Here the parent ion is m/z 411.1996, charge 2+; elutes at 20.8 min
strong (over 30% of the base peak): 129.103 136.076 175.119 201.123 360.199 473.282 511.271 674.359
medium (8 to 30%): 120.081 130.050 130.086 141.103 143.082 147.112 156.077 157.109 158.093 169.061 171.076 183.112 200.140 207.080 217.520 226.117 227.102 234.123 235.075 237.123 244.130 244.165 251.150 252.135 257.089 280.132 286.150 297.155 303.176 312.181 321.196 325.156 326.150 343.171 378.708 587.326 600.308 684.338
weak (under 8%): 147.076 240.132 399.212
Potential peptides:
* M[+15.9949]SNIGQR [0.95]
Elemental formula: C31H56N12O12S
Bonds covered: 6 of 6
Observed mass: 820.385 Da
Residues the ladder does not order: none
Peak annotations:
ion	m/z
y1-H2O	157.11
y1-NH3	158.09
b2-CH4SO	171.08
y1	175.12
a2	207.08
b2	235.08
y2-NH3	286.15
y2	303.18
y3-NH3	343.17
y3	360.20
y4	473.28
y5	587.33
y6	674.36

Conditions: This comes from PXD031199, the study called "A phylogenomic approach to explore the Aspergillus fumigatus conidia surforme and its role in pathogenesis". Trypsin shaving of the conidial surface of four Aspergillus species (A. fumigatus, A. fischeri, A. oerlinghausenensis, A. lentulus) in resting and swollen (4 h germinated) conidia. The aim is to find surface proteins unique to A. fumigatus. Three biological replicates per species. Experimental condition: material: conidial surface peptides (trypsin shaving); medium: potato dextrose agar. Digestion protease: trypsin. Data acquired on Q Exactive HF.